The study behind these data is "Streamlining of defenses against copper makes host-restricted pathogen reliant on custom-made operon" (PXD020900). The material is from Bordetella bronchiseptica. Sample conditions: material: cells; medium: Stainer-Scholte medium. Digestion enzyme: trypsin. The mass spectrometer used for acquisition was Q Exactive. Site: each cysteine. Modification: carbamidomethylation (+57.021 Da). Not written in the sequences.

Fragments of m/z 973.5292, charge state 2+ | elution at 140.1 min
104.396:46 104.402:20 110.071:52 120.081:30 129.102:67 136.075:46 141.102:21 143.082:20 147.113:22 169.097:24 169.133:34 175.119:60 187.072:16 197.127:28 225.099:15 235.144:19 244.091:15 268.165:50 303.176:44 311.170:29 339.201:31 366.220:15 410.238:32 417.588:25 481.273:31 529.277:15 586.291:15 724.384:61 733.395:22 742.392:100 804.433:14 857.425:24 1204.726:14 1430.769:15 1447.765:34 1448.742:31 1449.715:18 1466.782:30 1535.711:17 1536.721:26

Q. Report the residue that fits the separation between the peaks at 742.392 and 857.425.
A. The difference is 115.033, which corresponds to aspartate (D), residue mass 115.027.

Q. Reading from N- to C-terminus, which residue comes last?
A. That is arginine (R).

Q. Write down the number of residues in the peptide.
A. The peptide is 19 residues long.

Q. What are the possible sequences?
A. AAAPVAPPTLSLDGRPEQR [secure, 99%]

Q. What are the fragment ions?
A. {"742.39": "y6", "724.38": "y6-18", "175.12": "y1", "268.17": "internal APV", "303.18": "y2", "169.13": "internal PV-28", "1447.77": "y13-18", "410.24": "b5", "481.27": "b6", "1448.74": "y13-17", "339.20": "internal AAPV", "311.17": "b4", "197.13": "internal PV", "857.43": "y7", "169.10": "internal AP", "733.40": "y13^2+", "141.10": "internal AP-28", "143.08": "b2", "529.28": "y4"}

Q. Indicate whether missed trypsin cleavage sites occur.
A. It has none.

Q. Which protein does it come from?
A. Dihydrolipoyllysine-residue succinyltransferase (L490_3436, A0ABR4REN2), residues 31 to 49.

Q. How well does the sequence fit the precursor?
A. Error in ppm: +2.9 (calculated m/z 973.5263).